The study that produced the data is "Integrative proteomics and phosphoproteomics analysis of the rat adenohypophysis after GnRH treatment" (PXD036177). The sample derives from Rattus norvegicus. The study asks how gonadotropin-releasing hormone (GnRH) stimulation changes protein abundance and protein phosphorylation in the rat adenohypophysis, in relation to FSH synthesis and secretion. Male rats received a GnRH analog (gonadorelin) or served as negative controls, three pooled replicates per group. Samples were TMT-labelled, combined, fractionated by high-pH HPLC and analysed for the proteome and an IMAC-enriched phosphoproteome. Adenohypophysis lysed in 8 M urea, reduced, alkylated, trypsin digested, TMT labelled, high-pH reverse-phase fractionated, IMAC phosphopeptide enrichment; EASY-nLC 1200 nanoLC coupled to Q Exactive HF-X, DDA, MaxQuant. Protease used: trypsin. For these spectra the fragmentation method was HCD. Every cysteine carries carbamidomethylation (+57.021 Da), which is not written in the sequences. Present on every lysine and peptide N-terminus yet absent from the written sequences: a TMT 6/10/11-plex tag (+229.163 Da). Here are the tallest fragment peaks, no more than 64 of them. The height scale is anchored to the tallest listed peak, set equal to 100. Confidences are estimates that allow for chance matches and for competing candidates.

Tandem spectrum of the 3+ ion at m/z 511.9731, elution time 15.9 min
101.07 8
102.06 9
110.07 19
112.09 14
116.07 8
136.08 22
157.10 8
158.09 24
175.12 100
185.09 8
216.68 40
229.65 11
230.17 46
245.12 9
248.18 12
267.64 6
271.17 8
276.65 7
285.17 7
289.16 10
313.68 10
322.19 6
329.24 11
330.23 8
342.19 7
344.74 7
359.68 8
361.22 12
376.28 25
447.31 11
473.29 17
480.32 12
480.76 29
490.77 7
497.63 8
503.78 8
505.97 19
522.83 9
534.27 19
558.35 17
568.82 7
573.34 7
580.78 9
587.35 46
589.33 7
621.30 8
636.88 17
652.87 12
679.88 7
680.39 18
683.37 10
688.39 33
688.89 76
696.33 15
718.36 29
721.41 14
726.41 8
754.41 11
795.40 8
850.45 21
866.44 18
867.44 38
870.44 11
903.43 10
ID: TKQEVEVSR (prob. 0.99)
Explained intensity: 34%; Bonds covered: 6 of 8; Protein: Ubiquitin carboxyl-terminal hydrolase 10 (Usp10, Q3KR59); Position in protein: 659-667; Protein's organism: Rattus norvegicus; Measured neutral mass: 1532.897 Da
Marked peaks:
- Imm-Q, 101.07
- Imm-E, 102.06
- Imm-R-NH3, 112.09
- y_1-NH3, 158.09
- y_1, 175.12
- cleaved tag, 230.17
- y_2-NH3, 245.12
- b_2 2+, 344.74
- y_3, 361.22
- b_4 2+, 473.29
- precursor-H2O 3+, 505.97
- b_5 2+, 522.83
- b_6 2+, 587.35
- y_5, 589.33
- b_7 2+, 636.88
- b_8 2+, 680.39